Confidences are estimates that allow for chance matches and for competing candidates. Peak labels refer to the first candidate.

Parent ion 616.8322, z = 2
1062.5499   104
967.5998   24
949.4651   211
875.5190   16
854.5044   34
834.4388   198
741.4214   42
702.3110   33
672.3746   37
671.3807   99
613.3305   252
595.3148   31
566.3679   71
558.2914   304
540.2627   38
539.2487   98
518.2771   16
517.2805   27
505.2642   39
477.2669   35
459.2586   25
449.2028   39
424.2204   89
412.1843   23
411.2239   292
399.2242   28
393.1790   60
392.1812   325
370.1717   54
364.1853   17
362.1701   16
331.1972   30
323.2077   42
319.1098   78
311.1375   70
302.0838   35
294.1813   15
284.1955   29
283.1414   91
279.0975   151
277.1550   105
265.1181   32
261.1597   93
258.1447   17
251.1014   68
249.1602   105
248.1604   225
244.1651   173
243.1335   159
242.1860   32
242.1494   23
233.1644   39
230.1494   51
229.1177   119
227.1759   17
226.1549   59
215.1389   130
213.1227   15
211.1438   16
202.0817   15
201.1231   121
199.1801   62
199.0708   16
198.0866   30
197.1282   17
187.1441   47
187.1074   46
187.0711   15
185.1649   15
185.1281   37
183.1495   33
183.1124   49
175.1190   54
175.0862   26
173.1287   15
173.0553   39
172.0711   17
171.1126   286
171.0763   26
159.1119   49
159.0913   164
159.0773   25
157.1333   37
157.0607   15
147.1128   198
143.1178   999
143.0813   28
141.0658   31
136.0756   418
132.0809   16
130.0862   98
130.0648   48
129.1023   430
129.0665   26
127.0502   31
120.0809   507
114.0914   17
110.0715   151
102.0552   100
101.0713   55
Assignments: 120.08 Imm-F, 129.10 y1-18, 130.09 y1-17, 136.08 Imm-Y, 143.12 a2, 147.11 y1, 171.11 b2, 199.18 internal II-28, 201.12 internal ID-28, 227.18 internal II, 229.12 internal ID, 230.15 y2-18, 233.16 internal IF-28, 248.16 y2, 249.16 internal YI-28, 251.10 internal DY-28, 261.16 internal IF, 265.12 internal YT, 277.16 internal YI, 279.10 internal DY, 283.14 internal FY-28, 284.20 b3, 311.14 internal FY, 392.18 internal IDY, 399.22 b4, 411.22 y3, 412.18 internal FYT, 424.22 internal YIF, 505.26 internal IIDY, 539.25 internal DYIF, 558.29 y4, 671.38 y5, 834.44 y6, 949.47 y7, 1062.55 y8
Putative peptide: GIIDYIFYTK 99%
Molecular formula: C61H89N11O16
Intensity explained: 67%
Cleavages seen: 8 of 9
Protein: poly(A)-specific ribonuclease (twin, Q8IMX1)
Organism: Drosophila melanogaster
Neutral mass: 1231.650 Da

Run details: The sample comes from Drosophila melanogaster. Digestion enzyme: trypsin. Instrument: Q Exactive (fragmentation by HCD).